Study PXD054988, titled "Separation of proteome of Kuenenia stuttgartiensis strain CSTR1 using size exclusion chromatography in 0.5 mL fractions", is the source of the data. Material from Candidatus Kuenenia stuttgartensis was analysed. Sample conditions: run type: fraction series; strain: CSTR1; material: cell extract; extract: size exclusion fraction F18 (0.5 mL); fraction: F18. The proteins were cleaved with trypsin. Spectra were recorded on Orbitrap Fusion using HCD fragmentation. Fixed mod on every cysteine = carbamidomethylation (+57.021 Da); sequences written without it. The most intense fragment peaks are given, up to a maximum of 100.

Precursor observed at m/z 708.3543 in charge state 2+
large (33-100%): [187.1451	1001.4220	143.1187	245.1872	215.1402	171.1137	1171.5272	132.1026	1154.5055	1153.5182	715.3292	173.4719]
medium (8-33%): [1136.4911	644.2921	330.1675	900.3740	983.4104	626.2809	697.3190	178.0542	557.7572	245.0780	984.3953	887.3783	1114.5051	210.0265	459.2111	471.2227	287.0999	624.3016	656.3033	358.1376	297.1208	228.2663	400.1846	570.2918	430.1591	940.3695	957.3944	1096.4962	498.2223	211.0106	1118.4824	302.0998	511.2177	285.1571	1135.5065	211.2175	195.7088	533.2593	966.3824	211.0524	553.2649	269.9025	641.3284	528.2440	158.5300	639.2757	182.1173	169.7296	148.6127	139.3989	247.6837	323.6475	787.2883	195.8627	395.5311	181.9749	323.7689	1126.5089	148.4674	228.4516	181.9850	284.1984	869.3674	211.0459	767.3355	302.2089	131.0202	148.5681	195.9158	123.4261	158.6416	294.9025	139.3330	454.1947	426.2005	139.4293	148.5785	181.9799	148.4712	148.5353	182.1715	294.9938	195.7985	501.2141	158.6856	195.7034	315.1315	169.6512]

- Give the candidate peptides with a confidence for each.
  TLDEGQAGDNLGLL
Reliability: 99%

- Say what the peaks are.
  [(132.10, "y1"), (245.19, "y2"), (302.21, "y3"), (215.14, "b2"), (330.17, "b3"), (459.21, "b4"), (644.29, "b6"), (715.33, "b7"), (887.38, "b9"), (1001.42, "b10"), (1114.51, "b11"), (1171.53, "b12"), (284.20, "y3-18"), (498.22, "b5-18"), (626.28, "b6-18"), (697.32, "b7-18"), (869.37, "b9-18"), (983.41, "b10-18"), (984.40, "b10-17"), (1096.50, "b11-18"), (1153.52, "b12-18"), (1154.51, "b12-17"), (187.15, "a2"), (143.12, "internal LG-28"), (171.11, "internal LG"), (245.08, "internal DE"), (285.16, "internal NLG"), (287.10, "internal GDN"), (297.12, "internal EGQ-18"), (302.10, "internal DEG"), (315.13, "internal EGQ"), (358.14, "internal AGDN"), (400.18, "internal GDNL"), (430.16, "internal DEGQ")]